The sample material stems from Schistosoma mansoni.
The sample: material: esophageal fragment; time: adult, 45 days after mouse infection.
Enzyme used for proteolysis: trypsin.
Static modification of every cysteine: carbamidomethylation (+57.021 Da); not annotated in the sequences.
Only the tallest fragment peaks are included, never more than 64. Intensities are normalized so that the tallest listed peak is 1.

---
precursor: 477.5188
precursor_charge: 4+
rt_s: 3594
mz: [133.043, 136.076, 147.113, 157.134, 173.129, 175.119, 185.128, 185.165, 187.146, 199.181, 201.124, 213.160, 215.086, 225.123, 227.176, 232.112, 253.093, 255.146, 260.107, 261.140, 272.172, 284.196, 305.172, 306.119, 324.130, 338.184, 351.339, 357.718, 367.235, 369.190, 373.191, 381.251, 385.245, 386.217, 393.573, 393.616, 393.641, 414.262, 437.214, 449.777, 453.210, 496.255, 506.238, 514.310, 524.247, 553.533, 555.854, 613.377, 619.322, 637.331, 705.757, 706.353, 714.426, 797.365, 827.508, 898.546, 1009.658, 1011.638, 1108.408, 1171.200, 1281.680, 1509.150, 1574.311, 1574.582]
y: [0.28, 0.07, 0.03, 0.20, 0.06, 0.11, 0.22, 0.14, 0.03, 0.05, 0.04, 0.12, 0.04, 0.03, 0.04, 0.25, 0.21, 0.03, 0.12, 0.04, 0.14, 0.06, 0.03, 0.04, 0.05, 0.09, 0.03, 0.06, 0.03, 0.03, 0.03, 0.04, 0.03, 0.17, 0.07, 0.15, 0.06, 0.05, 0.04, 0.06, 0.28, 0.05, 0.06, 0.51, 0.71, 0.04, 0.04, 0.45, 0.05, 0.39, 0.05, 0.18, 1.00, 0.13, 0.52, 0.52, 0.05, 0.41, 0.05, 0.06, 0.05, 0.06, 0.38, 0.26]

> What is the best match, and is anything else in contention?
SLHDALCVLALTVKNPR
Assignment confidence: confident, 99%

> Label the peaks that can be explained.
[(714.426, "y(6)"), (524.247, "b(5)"), (827.508, "y(7)"), (898.546, "y(8)"), (514.310, "y(4)"), (613.377, "y(5)"), (1011.638, "y(9)"), (637.331, "b(6)"), (453.210, "b(4)"), (133.043, "imm C(cam)"), (232.112, "CV-CO internal"), (185.128, "AL internal"), (253.093, "HD internal"), (157.134, "AL-CO internal"), (386.217, "y(3)"), (272.172, "y(2)"), (185.165, "VL-CO internal"), (797.365, "b(7)"), (260.107, "CV internal"), (213.160, "VL internal"), (175.119, "y(1)"), (338.184, "b(3)"), (173.129, "a(2)"), (357.718, "y(6)++"), (284.196, "VLA internal"), (449.777, "y(8)++"), (506.238, "b(5)-H2O"), (496.255, "b(9)-H2O++"), (414.262, "y(7)++"), (619.322, "b(6)-H2O"), (324.130, "HDA internal"), (437.214, "LHDA internal"), (201.124, "b(2)"), (555.854, "y(10)++"), (255.146, "y(2)-NH3"), (373.191, "LCV internal"), (385.245, "ALTV internal"), (369.190, "y(3)-NH3")]

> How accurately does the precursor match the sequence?
Expected m/z 477.5187; deviation +0.1 ppm.